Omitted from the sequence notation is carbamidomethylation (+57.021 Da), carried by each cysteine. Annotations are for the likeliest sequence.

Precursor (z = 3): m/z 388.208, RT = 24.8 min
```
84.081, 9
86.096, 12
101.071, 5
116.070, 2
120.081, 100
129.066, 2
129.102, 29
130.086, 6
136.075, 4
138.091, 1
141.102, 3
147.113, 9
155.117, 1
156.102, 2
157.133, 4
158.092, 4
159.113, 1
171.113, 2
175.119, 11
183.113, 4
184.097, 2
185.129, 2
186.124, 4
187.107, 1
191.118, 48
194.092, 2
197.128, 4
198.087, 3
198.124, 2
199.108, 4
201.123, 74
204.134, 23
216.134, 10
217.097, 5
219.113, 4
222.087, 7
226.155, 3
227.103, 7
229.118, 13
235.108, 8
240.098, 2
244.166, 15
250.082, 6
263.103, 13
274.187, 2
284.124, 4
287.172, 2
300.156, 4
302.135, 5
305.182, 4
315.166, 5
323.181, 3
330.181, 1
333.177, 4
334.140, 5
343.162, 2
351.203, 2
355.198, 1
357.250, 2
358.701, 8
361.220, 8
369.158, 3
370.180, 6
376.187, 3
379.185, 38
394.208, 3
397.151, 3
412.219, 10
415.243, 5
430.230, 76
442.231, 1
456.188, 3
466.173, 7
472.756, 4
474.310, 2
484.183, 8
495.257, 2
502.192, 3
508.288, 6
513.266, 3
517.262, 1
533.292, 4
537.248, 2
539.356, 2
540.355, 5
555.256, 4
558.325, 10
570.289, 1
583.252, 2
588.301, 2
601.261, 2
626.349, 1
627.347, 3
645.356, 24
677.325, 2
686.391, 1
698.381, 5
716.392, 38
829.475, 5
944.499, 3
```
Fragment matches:
147.113  y1
204.134  y2
333.177  y3
430.230  y4
558.325  y5
645.356  y6
323.181  y6(2+)
716.392  y7
358.701  y7(2+)
829.475  y8
415.243  y8(2+)
944.499  y9
472.756  y9(2+)
219.113  b2
334.140  b3
129.102  y1-H2O
130.086  y1-NH3
186.124  y2-H2O
187.107  y2-NH3
315.166  y3-H2O
412.219  y4-H2O
627.347  y6-H2O
698.381  y7-H2O
191.118  a2
157.133  internal LA-CO
185.129  internal LA
198.124  internal SK-H2O
199.108  internal PE-CO
201.123  internal DL-CO
216.134  internal SK
226.155  internal KP
227.103  internal PE
229.118  internal DL
235.108  internal FD-CO
263.103  internal FD
284.124  internal PEG
287.172  internal ASK
300.156  internal DLA
355.198  internal KPE
376.187  internal FDL
442.231  internal SKPE
84.081  K-NH3 immonium
86.096  L/I immonium
120.081  F immonium
Suggested sequence: AFDLASKPEGK
Estimated probability: 0.99
Modifications: none
Chemical formula: C52H83N13O17
Share of listed intensity explained: 72%
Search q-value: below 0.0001
Protein match: NAD(P)-binding domain-containing protein (KIW84_034442, A0A9D4Y402)
Species: Pisum sativum
Precursor neutral mass: 1161.602 Da

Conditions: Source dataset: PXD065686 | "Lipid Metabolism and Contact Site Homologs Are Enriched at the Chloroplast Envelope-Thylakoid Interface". The sample is from Lathyrus oleraceus. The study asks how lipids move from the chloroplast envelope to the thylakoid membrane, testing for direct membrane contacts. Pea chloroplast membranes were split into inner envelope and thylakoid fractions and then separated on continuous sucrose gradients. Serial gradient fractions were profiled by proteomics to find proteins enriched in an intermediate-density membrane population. Experimental condition: material: chloroplast membrane fraction; extract: sucrose gradient membrane fraction, in-gel tryptic digest. The protease here was trypsin. The instrument was Orbitrap Eclipse.